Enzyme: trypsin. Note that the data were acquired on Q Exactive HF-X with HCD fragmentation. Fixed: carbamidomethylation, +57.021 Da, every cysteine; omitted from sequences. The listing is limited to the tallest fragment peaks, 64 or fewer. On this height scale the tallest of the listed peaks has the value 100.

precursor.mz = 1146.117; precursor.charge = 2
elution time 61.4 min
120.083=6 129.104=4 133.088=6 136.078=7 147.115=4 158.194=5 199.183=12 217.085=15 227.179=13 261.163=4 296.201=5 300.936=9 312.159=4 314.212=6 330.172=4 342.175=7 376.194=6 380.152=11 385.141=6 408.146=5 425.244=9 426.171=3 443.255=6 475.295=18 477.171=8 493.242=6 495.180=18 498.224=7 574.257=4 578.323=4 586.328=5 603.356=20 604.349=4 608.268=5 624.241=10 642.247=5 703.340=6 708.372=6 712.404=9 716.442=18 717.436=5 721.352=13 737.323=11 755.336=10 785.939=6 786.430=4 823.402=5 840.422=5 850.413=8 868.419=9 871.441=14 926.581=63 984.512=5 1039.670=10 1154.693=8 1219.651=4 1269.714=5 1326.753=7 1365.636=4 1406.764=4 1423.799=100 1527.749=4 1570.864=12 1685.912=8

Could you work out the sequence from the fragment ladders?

For the precursor at m/z 1146.117 in charge state 2+, the neutral mass is 2290.219 Da.

y series read C-terminus first; origin at water plus a proton (19.018):
y1 147.115: +128.097 = K
y ion 475.295: +328.180 = an unresolved gap
y ion 603.356: +128.061 = Q
y ion 716.442: +113.086 = L/I
y ion 926.581: +210.139 = maybe L/I + P; order not shown
y ion 1039.670: +113.089 = L/I
y ion 1154.693: +115.023 = D
y ion 1269.714: +115.021 = D
y ion 1326.753: +57.039 = G
y ion 1423.799: +97.046 = P
y ion 1570.864: +147.065 = F
Gap between the last y ion and the whole peptide (MH+): 720.36 = an unresolved gap

The b series goes from the N-terminus, and its starting value is a proton (1.007):
b2 227.179: +226.172 = maybe L/I + L/I
b3 314.212: +87.033 = S
b4 443.255: +129.043 = E
b6 721.352: +278.097 = maybe D + Y, or F + M; order not shown
b7 868.419: +147.067 = F
b ion 1365.636: +497.217 = an unresolved gap

Together the steps give [226.172]SE[278.097]FPGDDL[210.139]LQ[328.180]K, with each open stretch written as its mass. Read L as L or I.

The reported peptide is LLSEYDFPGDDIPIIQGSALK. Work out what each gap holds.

The gap of 226.172 is LL, calculated 226.168.
The gap of 278.097 is YD, calculated 278.090.
The gap of 210.139 is PI, calculated 210.137.
The gap of 328.180 is GSAL, calculated 328.175.
The whole peptide comes to 2290.173 Da, against 2290.219 measured.

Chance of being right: 0.99
Identified fragments:
147.12  y1
475.30  y5
603.36  y6
716.44  y7
926.58  y9
1039.67  y10
1154.69  y11
1269.71  y12
1326.75  y13
1423.80  y14
712.40  y14^2
1570.86  y15
785.94  y15^2
1685.91  y16
227.18  b2
314.21  b3
443.26  b4
721.35  b6
868.42  b7
1365.64  b12
129.10  y1-18
586.33  y6-17
1406.76  y14-17
296.20  b3-18
425.24  b4-18
703.34  b6-18
850.41  b7-18
199.18  a2
840.42  a7
217.09  int(SE)
312.16  int(LSE-18)
330.17  int(LSE)
380.15  int(SEY)
385.14  int(PGDD)
408.15  int(EYD)
426.17  int(YDF)
495.18  int(SEYD)
498.22  int(PGDDI)
120.08  imm. F
136.08  imm. Y